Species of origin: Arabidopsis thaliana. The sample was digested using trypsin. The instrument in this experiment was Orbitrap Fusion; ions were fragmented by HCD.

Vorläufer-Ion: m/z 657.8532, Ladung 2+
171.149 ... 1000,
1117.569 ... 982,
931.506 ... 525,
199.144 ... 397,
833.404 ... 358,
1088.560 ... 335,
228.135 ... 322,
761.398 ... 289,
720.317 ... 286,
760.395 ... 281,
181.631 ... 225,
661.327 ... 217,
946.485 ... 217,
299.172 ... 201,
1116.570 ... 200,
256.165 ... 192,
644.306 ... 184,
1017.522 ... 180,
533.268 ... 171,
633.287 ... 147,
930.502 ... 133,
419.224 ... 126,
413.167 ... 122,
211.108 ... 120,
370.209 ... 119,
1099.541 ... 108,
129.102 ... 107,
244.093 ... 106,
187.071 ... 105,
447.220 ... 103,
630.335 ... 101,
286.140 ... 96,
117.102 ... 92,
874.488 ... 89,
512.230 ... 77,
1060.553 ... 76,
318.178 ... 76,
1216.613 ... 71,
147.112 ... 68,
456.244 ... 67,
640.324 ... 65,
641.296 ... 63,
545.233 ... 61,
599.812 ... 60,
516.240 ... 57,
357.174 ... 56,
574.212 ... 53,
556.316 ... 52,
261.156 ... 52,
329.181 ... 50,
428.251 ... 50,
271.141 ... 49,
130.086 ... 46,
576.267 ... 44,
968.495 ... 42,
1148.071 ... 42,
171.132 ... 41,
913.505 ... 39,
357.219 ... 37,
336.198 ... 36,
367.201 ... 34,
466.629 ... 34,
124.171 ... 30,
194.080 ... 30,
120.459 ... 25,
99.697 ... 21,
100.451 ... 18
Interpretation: VVGEGLVQNTGNK [very high, 99%]
Molecular formula: C55H95N17O20
Calculated mass: 1313.6939 Da
Share of listed intensity explained: 38%
Observed mass: 1313.692 Da
Ions assigned: {"a2": 171.149, "b2": 199.144, "y7": 760.395, "y6": 661.327, "y11": 1116.570, "b3": 256.165, "y6-17": 644.306, "y5": 533.268, "y9": 930.502, "y4": 419.224, "y11-17": 1099.541, "y1-18": 129.102, "internal-GEG": 244.093, "internal-VGE": 286.140, "y3": 318.178, "y1": 147.112, "y12-17^2": 599.812, "y5-17": 516.240, "internal-GEGL": 357.174, "y2": 261.156, "y1-17": 130.086, "b4-18": 367.201}